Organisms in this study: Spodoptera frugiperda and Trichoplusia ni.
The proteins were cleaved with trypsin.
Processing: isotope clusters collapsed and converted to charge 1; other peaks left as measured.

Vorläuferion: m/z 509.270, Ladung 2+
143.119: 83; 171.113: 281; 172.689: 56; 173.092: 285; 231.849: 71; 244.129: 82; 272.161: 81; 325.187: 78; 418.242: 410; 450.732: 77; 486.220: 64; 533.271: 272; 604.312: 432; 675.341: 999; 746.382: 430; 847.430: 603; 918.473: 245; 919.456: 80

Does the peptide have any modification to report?
Negative.

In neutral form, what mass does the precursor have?
1016.525 Da, obtained as 2 × (m/z − 1.00728).

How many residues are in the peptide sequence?
Number of residues: 11.

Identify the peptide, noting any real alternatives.
VATAAADGSVR - 0.99

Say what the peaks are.
675.341: y7
847.430: y9
604.312: y6
746.382: y8
418.242: y4
173.092: int AT
171.113: b2
533.271: y5
918.473: y10
143.119: a2
244.129: int ATA
272.161: b3
325.187: b4-H2O
450.732: y10-H2O 2+

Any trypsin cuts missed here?
No, none.